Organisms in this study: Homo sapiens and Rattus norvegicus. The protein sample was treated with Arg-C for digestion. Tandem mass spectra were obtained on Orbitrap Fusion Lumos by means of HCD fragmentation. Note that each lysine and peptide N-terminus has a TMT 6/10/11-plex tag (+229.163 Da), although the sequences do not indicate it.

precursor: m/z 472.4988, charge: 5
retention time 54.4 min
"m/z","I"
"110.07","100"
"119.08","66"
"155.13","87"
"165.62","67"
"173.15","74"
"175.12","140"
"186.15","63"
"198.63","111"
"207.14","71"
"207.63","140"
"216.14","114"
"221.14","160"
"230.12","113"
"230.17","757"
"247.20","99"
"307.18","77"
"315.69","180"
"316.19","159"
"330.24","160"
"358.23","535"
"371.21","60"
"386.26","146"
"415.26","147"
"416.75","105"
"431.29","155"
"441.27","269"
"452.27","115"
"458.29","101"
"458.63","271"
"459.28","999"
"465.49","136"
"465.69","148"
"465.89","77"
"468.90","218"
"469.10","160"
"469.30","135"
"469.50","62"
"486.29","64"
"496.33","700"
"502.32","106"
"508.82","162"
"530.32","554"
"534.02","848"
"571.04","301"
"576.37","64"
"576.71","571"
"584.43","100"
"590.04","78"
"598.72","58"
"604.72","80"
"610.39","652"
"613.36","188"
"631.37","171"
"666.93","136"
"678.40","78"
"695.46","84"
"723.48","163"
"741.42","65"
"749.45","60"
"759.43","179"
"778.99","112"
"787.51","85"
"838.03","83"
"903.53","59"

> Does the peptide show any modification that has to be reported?
No, none to report.

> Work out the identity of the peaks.
* 110.07 = Imm-H
* 175.12 = y1
* 230.12 = TQ internal
* 230.17 = intact tag
* 330.24 = a1
* 358.23 = b1
* 416.75 = y4++
* 431.29 = a2
* 441.27 = b2-H2O
* 452.27 = y5++
* 458.63 = y7+++
* 459.28 = b2
* 468.90 = precursor-H2O^5
* 469.10 = precursor-NH3^5
* 469.30 = precursor-NH3^5 M+1
* 469.50 = precursor-NH3^5 M+2
* 496.33 = y8+++
* 502.32 = a3
* 508.82 = y6++
* 530.32 = b3
* 534.02 = y9+++
* 576.71 = y10+++
* 610.39 = y11+++
* 613.36 = b4-H2O
* 631.37 = b4
* 759.43 = b5
* 903.53 = y5

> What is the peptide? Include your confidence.
QTATQLLKLAHKYR
Match probability: 99%